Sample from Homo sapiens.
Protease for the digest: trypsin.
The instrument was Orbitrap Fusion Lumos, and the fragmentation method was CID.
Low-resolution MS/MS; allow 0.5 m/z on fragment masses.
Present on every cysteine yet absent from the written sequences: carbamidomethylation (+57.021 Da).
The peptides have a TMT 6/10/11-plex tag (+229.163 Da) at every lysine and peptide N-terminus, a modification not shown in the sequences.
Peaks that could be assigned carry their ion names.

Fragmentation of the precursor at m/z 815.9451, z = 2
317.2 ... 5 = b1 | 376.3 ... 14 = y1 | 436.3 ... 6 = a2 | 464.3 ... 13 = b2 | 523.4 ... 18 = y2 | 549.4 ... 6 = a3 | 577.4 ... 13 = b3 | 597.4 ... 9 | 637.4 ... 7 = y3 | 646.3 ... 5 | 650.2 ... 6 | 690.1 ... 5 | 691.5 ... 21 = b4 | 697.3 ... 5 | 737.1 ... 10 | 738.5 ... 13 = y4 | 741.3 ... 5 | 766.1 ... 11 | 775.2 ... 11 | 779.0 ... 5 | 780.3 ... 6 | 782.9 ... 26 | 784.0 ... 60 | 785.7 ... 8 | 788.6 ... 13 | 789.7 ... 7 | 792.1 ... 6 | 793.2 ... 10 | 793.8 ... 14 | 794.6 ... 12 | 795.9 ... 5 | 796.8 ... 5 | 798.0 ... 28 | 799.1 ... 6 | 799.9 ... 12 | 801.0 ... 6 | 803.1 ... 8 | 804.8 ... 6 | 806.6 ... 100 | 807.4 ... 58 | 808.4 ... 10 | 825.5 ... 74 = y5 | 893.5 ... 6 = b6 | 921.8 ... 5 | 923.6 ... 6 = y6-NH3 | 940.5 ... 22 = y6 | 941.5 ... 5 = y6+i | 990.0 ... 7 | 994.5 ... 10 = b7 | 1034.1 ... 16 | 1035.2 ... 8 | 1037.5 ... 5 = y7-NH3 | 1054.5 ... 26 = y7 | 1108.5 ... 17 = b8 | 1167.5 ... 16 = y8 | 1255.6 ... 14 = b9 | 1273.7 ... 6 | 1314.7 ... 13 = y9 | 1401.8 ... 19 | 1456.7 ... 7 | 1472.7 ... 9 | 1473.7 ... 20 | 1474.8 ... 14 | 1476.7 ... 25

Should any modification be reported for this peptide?
No, none to report.

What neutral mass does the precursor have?
The calculation (m/z − 1.00728) × 2 returns 1629.876 Da.

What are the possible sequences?
  SFLNDSTNFK, 0.99

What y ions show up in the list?
y1, y2, y3, y4, y5, y6, y7, y8 and y9.

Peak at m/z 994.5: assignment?
m/z 994.5: b7, the first 7 residues (SFLNDST), charge 1+.

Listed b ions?
b1, b2, b3, b4, b6, b7, b8 and b9.

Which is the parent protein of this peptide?
DCN1-like protein 4 (DCUN1D4, Q92564), residues 185 to 194.